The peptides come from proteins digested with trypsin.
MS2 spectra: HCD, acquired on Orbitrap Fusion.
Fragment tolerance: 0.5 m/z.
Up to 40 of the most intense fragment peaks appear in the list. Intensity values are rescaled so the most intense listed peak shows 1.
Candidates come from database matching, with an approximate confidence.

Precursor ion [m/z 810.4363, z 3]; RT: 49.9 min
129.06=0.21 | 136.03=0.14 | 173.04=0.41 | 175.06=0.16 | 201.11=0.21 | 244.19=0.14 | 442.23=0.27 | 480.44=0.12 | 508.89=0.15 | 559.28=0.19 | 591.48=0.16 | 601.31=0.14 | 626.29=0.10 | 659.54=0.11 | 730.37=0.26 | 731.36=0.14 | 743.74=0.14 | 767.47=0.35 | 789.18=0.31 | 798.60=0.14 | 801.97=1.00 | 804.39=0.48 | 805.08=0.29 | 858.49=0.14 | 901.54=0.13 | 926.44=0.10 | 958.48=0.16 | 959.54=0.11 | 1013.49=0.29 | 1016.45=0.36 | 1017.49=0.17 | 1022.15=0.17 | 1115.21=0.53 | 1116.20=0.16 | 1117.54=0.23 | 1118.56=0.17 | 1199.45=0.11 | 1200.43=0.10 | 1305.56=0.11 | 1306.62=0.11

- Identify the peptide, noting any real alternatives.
  SLGEQLNRDVSLTGTKEELALR (99%)

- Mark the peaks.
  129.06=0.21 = n/a | 136.03=0.14 = n/a | 173.04=0.41 = a2 | 175.06=0.16 = y1 | 201.11=0.21 = b2 | 244.19=0.14 = n/a | 442.23=0.27 = n/a | 480.44=0.12 = y8++ | 508.89=0.15 = y9++ | 559.28=0.19 = y10++ | 591.48=0.16 = b11-H2O++ | 601.31=0.14 = y5 | 626.29=0.10 = n/a | 659.54=0.11 = y12++ | 730.37=0.26 = y6 | 731.36=0.14 = y6 13C | 743.74=0.14 = y20+++ | 767.47=0.35 = n/a | 789.18=0.31 = n/a | 798.60=0.14 = n/a | 801.97=1.00 = n/a | 804.39=0.48 = prec-H2O+++ | 805.08=0.29 = n/a | 858.49=0.14 = y7 | 901.54=0.13 = y16++ | 926.44=0.10 = n/a | 958.48=0.16 = y17++ | 959.54=0.11 = y8 | 1013.49=0.29 = b9 | 1016.45=0.36 = y9 | 1017.49=0.17 = y9 13C | 1022.15=0.17 = y18++ | 1115.21=0.53 = y20++ | 1116.20=0.16 = n/a | 1117.54=0.23 = y10 | 1118.56=0.17 = y10 13C | 1199.45=0.11 = b11 | 1200.43=0.10 = b11 13C | 1305.56=0.11 = n/a | 1306.62=0.11 = n/a

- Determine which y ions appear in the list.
  y1, y5, y6, y7, y8, y9, y10, y12, y16, y17, y18 and y20.

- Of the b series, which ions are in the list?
  b2, b9 and b11.